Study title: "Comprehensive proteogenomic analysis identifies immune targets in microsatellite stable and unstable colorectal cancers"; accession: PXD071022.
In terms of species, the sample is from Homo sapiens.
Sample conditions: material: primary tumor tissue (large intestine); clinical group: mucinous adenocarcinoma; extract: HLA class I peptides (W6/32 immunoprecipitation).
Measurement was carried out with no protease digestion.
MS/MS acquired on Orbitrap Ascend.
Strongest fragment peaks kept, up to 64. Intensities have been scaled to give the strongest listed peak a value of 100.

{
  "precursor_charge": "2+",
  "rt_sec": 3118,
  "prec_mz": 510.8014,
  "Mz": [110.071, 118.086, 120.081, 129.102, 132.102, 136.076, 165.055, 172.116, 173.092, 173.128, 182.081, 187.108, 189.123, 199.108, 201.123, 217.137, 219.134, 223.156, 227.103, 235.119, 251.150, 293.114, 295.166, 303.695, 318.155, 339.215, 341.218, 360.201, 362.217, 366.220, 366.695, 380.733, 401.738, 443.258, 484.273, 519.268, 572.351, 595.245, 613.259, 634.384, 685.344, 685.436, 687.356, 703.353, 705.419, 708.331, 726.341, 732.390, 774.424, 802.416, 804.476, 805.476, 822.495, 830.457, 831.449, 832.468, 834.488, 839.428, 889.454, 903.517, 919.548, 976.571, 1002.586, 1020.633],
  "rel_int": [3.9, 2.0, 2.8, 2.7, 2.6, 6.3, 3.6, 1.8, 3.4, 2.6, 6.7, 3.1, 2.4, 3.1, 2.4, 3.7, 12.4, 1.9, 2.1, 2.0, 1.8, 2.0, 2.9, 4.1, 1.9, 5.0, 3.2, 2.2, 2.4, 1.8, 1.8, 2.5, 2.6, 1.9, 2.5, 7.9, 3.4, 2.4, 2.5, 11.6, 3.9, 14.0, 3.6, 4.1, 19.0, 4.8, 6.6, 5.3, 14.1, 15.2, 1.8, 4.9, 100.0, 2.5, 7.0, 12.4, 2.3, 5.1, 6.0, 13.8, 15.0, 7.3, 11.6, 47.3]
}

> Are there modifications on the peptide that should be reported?
Modifications to report: none.

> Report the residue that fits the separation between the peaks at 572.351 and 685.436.
The spacing comes out at 113.085. That corresponds to leucine or isoleucine (L/I), residue mass 113.084.

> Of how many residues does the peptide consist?
9 amino acid residues.

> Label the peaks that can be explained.
118.09 y1 +V, 189.12 y2 +A, 572.35 y5 +RNL, 685.44 y6 +L, 822.50 y7 +H, 919.55 y8 +P, 199.11 b2 +TP, 360.20 b6²⁺, 903.52 b8 +LA, 805.48 y7-NH3, 318.16 b3-H2O, 443.26 b8-H2O²⁺, 110.07 immonium H

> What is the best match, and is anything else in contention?
TPHLRNLAV
How sure: 0.99
Other candidates: -